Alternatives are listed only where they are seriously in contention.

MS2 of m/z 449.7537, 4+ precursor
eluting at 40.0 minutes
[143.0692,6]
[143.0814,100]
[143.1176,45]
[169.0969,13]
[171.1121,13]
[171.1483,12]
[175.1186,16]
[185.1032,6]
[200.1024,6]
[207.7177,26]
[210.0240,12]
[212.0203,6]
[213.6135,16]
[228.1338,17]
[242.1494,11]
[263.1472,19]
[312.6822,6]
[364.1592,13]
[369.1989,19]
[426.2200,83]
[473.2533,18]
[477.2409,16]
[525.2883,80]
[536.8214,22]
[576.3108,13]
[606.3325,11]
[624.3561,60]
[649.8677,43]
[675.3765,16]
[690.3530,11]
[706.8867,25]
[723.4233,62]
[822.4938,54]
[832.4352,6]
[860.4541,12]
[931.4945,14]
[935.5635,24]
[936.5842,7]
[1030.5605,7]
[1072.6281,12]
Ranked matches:
1) AAAGLNPEHLVVVVGHGR (confidence 0.99)
Modifications: none
Molecular formula: C79H130N26O22
Theoretical neutral mass: 1794.9853 Da
Error: +0.2 ppm
Matched intensity: 81%
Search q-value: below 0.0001
Stretches of unproven order: A3-L5, P7-E8, H9-L10, H16-G17
Marked peaks:
ion	m/z
b2	143.0814
internal-GL-28	143.1176
internal-GL	171.1121
y1	175.1186
y3^2	185.1032
internal-AAG	200.1024
y4^2	213.6135
internal-LN	228.1338
internal-AGL	242.1494
y5^2	263.1472
y6^2	312.6822
internal-PEH	364.1592
y3	369.1989
y4	426.2200
internal-PEHL	477.2409
y5	525.2883
y10^2	536.8214
internal-PEHLV	576.3108
y6	624.3561
y12^2	649.8677
internal-PEHLVV	675.3765
y13^2	706.8867
y7	723.4233
y8	822.4938
y10	1072.6281

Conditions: The sample comes from Amycolatopsis mediterranei S699. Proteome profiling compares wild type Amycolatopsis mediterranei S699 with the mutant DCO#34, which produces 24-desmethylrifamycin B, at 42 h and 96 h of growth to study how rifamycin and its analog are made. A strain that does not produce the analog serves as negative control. Sample conditions: material: cells. For digestion, trypsin was used. Instrument: Q Exactive.